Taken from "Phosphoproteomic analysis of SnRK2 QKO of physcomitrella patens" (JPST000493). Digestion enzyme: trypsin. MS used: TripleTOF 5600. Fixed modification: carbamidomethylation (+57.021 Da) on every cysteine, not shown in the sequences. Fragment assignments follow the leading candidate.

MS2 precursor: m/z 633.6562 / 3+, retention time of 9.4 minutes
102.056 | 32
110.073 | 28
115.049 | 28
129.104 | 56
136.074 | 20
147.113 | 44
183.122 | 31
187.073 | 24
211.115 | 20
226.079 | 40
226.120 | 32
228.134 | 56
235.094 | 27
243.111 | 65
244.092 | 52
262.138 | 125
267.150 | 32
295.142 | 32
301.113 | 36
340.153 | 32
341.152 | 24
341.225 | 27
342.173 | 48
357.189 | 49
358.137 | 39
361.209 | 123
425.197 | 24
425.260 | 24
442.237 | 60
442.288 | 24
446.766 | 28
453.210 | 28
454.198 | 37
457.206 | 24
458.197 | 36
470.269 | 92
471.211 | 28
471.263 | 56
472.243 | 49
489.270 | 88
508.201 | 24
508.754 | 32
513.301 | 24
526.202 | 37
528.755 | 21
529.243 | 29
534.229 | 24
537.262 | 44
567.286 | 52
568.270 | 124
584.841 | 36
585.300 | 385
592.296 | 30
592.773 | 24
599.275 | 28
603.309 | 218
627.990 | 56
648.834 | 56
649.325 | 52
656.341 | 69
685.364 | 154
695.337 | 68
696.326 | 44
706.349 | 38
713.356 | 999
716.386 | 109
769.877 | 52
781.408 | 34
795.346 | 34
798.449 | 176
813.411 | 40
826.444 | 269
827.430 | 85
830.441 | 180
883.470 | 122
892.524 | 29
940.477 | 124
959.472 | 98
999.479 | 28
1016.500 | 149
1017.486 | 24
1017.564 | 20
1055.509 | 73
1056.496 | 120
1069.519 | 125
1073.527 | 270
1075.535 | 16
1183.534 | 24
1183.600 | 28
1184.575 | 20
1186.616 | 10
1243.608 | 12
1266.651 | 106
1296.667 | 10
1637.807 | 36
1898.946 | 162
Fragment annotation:
- y(1) +K, 147.113
- y(2) +D, 262.138
- y(3) +V, 361.209
- y(4) +Q, 489.270
- y(5) +N, 603.309
- y(6) +L, 716.386
- y(7) +N, 830.441
- y(8) +E, 959.472
- y(9) +G, 1016.500
- y(9)^2+, 508.754
- y(10) +G, 1073.527
- y(10)^2+, 537.262
- y(11) +L, 1186.616
- y(12) +G, 1243.608
- b(3) +RAL, 341.225
- b(4) +E, 470.269
- b(5) +D, 585.300
- b(6) +A, 656.341
- b(7) +G, 713.356
- b(7)^2+, 357.189
- b(8) +L, 826.444
- b(9) +G, 883.470
- b(9)^2+, 442.237
- b(10) +G, 940.477
- b(11) +E, 1069.519
- b(12)^2+ +N, 592.296
- b(13) +L, 1296.667
- b(13)^2+, 648.834
- b(15)^2+ +NQ, 769.877
- b(16) +V, 1637.807
- y(1)-H2O, 129.104
- y(4)-H2O, 471.263
- y(4)-NH3, 472.243
- y(7)-NH3, 813.411
- y(9)-NH3, 999.479
- y(10)-H2O, 1055.509
- y(10)-NH3, 1056.496
- y(10)-NH3^2+, 528.755
- y(13)-NH3^2+, 649.325
- y(14)-H2O^2+, 706.349
- b(2)-NH3, 211.115
- b(5)-H2O, 567.286
- b(5)-NH3, 568.270
- b(7)-H2O, 695.337
- b(7)-NH3, 696.326
- a(7), 685.364
- a(8), 798.449
- p-NH3^3+, 627.990
- int. GG, 115.049
- int. DA, 187.073
- int. NL, 228.134
- int. NQ, 243.111
- int. EN, 244.092
- int. GEN, 301.113
- int. GGEN, 358.137
- int. NQVD, 457.206
- immonium E, 102.056
Interpretation: RALEDAGLGGENLNQVDK
Estimated confidence: almost certain, 99%
Mods: none | Formula: C78H131N25O30 | Mass error: -1.4 ppm | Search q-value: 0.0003 | Order taken from the database: R1-L3